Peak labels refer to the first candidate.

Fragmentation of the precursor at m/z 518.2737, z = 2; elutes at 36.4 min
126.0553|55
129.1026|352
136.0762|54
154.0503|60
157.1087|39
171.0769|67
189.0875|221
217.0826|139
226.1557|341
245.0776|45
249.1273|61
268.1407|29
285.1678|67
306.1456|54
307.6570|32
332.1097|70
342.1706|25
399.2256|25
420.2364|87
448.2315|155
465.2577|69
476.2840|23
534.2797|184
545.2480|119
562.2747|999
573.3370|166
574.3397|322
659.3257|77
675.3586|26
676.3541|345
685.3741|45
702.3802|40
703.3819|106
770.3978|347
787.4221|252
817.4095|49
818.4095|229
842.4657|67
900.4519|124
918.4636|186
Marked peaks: Y immonium 136.0762; internal PK 226.1557; y2 249.1273; b2-NH3 268.1407; b2 285.1678; a3 420.2364; b3 448.2315; a4 534.2797; b4-NH3 545.2480; b4 562.2747; b5 659.3257; b6-NH3 770.3978; b6 787.4221; b7-H2O 900.4519; b7 918.4636
Potential peptides:
  RQYNPKMV, almost certain
Modifications: none; Molecular formula: C45H74N14O12S; Theoretical neutral mass: 1034.5331 Da; Share of listed intensity explained: 54%; Neutral mass: 1034.533 Da; Residues the ladder does not order: R1-Q2

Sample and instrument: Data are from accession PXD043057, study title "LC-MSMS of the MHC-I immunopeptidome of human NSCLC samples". Species of origin: Homo sapiens. Frozen tumor tissue homogenized in CHAPS lysis buffer; MHC I complexes immunoprecipitated with W6/32 antibody beads, acid-eluted, peptides desalted on C18 stage tips; label-free nanoLC-MS/MS (C18, positive mode) on Q Exactive HF or Orbitrap Exploris 480. Experimental condition: material: lung tumor tissue; clinical group: non-small cell lung carcinoma; extract: MHC class I immunoprecipitation (W6/32), eluted peptides. No protease digestion was performed before the peptides were measured.